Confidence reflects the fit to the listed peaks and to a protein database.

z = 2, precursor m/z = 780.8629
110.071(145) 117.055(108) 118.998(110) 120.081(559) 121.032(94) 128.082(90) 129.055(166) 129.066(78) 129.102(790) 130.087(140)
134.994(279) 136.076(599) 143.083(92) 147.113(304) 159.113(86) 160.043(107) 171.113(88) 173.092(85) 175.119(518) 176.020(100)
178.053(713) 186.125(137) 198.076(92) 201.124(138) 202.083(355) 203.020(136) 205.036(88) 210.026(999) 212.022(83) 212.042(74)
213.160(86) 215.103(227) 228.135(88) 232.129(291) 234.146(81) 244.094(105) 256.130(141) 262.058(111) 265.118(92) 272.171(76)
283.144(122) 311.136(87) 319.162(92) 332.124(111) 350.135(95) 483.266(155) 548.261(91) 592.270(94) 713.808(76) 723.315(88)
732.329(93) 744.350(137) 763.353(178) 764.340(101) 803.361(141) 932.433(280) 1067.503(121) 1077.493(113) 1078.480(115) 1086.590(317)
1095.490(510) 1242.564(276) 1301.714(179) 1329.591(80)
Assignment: KKNEEDSTYFSNV [strong]
Modifications: none
Molecular formula: C67H101N17O26
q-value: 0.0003
Precursor neutral mass: 1559.711 Da
What each peak is:
120.081 → F immonium
136.076 → Y immonium
215.103 → y2-NH3+
232.129 → y2+
319.162 → y3+
713.808 → b12-NH3++
744.350 → b6+
932.433 → b8+
1067.503 → a9+
1077.493 → b9-H2O+
1078.480 → b9-NH3+
1095.490 → b9+
1242.564 → b10+
1329.591 → b11+

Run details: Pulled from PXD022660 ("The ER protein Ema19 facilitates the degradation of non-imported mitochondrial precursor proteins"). The study's record names Chlamydomonas reinhardtii and Saccharomyces cerevisiae. Digestion was done with trypsin. Tandem mass spectra were obtained on Q Exactive HF. Fragments with a clear isotope pattern were recalculated as singly charged ions.